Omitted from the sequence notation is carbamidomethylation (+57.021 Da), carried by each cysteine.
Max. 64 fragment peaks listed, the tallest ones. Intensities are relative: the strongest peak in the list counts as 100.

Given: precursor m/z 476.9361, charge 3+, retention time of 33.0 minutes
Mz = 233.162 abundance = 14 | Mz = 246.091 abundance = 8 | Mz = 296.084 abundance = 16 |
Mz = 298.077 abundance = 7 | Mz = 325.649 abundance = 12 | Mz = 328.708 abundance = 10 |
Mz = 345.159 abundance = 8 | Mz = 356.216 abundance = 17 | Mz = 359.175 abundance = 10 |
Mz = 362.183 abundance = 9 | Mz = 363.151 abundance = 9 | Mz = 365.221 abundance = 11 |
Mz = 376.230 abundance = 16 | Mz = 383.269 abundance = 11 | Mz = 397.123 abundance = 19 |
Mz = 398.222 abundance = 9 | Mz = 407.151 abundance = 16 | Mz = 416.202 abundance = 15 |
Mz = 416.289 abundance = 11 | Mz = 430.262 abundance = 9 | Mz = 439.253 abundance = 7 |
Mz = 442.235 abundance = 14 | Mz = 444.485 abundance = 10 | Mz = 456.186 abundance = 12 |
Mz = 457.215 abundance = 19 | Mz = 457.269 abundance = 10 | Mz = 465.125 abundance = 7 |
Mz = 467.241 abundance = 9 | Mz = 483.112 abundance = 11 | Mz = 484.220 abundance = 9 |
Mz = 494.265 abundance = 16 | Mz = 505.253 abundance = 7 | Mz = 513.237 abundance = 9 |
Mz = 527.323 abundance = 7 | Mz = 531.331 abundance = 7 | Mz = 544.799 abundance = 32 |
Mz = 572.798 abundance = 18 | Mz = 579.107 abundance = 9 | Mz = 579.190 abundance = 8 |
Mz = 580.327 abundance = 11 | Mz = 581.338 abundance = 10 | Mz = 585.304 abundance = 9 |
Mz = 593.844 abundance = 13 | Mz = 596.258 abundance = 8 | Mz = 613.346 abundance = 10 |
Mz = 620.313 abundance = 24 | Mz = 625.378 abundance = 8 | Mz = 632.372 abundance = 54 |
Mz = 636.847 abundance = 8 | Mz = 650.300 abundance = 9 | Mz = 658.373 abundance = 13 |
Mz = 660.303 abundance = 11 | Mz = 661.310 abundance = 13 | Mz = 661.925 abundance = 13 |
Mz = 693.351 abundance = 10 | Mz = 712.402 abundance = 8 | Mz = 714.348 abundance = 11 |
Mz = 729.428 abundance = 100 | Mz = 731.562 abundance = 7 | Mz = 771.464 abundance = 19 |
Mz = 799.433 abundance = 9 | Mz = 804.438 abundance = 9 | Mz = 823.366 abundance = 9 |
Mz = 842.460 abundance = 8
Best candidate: IEVMNIPTDKIR 90%
Chemical formula: C62H109N17O19S; Theoretical neutral mass: 1427.7806 Da; Precursor error: +4.1 ppm; Backbone bonds with an ion: 5 of 11; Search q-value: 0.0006; Organism: Brucella abortus; Neutral mass: 1427.786 Da
Annotation:
y4 531.33
y5 632.37
y6 729.43
y6++ 365.22
y10++ 593.84
y11++ 658.37
y6-NH3 712.40
y6-H2O++ 356.22
internal-PTDK 442.24

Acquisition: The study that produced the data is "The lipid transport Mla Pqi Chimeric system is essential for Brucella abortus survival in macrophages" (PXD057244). Sample origin: Brucella abortus. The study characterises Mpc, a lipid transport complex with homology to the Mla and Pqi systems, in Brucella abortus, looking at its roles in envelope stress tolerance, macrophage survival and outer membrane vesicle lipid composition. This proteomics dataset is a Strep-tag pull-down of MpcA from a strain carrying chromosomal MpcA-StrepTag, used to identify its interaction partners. Sample conditions: material: cell lysate; extract: Strep-tag affinity pull-down of MpcA (MagStrep XT beads). The proteins underwent trypsin digestion. These spectra were measured on timsTOF Pro.